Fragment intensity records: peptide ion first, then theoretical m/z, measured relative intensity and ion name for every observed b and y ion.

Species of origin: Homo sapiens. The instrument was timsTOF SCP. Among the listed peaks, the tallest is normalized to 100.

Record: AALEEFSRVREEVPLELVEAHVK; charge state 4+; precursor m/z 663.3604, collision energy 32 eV
246.181 | 68.1 y2
256.166 | 37.4 b3
341.698 | 52.4 y6^2
383.240 | 60.8 y3
398.240 | 75.9 y7^2
454.277 | 30.1 y4
583.320 | 59.0 y5
661.319 | 54.2 b6
682.388 | 34.3 y6
709.357 | 48.2 b12^2
746.406 | 60.3 y13^2
758.891 | 88.6 b13^2
795.472 | 34.3 y7
807.418 | 42.2 b14^2
863.960 | 63.2 b15^2
924.515 | 51.8 y8
928.481 | 64.5 b16^2
985.023 | 100.0 b17^2
1037.599 | 27.1 y9
1134.597 | 53.0 b20^2

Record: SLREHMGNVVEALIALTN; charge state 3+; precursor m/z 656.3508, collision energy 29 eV
179.116 | 3.5 b3^2
234.108 | 29.8 y2
347.193 | 38.0 y3
463.219 | 30.2 b8^2
512.753 | 64.3 b9^2
562.287 | 44.7 b10^2
623.326 | 16.1 b5
626.809 | 56.5 b11^2
644.398 | 37.6 y6
662.327 | 43.9 b12^2
718.869 | 56.5 b13^2
775.411 | 34.9 b14^2
810.930 | 100.0 b15^2
811.388 | 47.9 b7
867.472 | 38.8 b16^2
917.996 | 37.3 b17^2
925.431 | 27.1 b8

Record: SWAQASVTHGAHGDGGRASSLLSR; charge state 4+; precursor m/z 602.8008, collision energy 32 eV
274.119 | 37.5 b2
345.156 | 45.1 b3
375.235 | 13.2 y3
488.319 | 30.2 y4
502.286 | 77.4 y10^2
588.310 | 100.0 y12^2
645.802 | 64.3 b13^2
656.839 | 4.7 y13^2
720.869 | 48.9 y15^2
789.398 | 49.8 y16^2
839.922 | 29.8 y17^2
889.456 | 62.5 y18^2
932.972 | 31.1 y19^2

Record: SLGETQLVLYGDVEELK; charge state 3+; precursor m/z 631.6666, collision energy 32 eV
476.735 | 55.8 y8^2
518.282 | 75.8 y4
616.294 | 98.3 b6
729.378 | 71.7 b7
732.377 | 56.7 y6
789.399 | 83.3 y7
828.446 | 66.7 b8
952.462 | 50.0 y8
1065.546 | 100.0 y9

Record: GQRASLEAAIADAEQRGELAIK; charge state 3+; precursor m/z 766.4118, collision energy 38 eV
260.197 | 54.6 y2
331.234 | 73.7 y3
442.733 | 51.3 b9^2
444.318 | 54.0 y4
457.775 | 100.0 y8^2
499.275 | 69.7 b10^2
534.793 | 77.0 b11^2
557.814 | 55.9 y10^2
615.328 | 55.9 y11^2
630.382 | 53.3 y6
650.846 | 62.5 y12^2
707.388 | 6.6 y13^2
742.384 | 44.7 b7
778.426 | 77.6 y15^2
813.421 | 41.5 b8
884.458 | 21.1 b9
914.542 | 35.5 y8
927.459 | 57.9 b18^2
984.001 | 55.9 b19^2
997.543 | 61.9 b10
1019.519 | 69.7 b20^2
1076.061 | 81.6 b21^2
1183.607 | 36.2 b12
1229.648 | 30.3 y11
1300.686 | 15.8 y12